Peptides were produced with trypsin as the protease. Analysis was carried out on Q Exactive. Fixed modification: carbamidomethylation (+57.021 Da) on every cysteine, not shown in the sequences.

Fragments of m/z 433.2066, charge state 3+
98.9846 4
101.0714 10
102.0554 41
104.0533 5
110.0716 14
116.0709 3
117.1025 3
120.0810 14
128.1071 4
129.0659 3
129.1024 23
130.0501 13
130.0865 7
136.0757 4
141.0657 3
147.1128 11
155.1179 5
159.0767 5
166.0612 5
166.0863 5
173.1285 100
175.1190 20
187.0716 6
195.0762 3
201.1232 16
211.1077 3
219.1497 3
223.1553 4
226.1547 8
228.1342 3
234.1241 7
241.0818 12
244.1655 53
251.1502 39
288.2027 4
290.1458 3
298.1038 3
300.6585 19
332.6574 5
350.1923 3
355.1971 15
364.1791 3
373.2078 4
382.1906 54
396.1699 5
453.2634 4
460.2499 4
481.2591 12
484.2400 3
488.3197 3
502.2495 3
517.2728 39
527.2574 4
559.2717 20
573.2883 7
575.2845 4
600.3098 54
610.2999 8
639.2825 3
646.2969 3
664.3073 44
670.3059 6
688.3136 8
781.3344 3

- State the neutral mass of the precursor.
  (m/z − 1.00728) × 3 = 1296.598 Da.

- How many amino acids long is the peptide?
  Residues: 11.

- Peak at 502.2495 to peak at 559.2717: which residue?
  For a gap of 57.0222, the match is glycine (G), with residue mass 57.0215.

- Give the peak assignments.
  {"y(1)": 147.1128, "y(2)": 244.1655, "y(3)": 373.2078, "y(4)": 502.2495, "y(5)": 559.2717, "y(6)": 688.3136, "b(2)": 251.1502, "b(3)": 382.1906, "b(4)": 481.2591, "b(5)": 610.2999, "y(1)-H2O": 129.1024, "y(1)-NH3": 130.0865, "y(2)-H2O": 226.1547, "y(3)-H2O": 355.1971, "y(4)-H2O": 484.2400, "y(6)-H2O": 670.3059, "b(3)-H2O": 364.1791, "a(2)": 223.1553, "a(4)": 453.2634, "immonium E": 102.0554, "immonium M": 104.0533, "immonium H": 110.0716}

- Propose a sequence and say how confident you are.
  1) LHMVEEGEEPK (prob. 99%)

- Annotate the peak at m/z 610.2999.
  Ion b(5) is the peak at m/z 610.2999: the first 5 residues (LHMVE), charge 1+.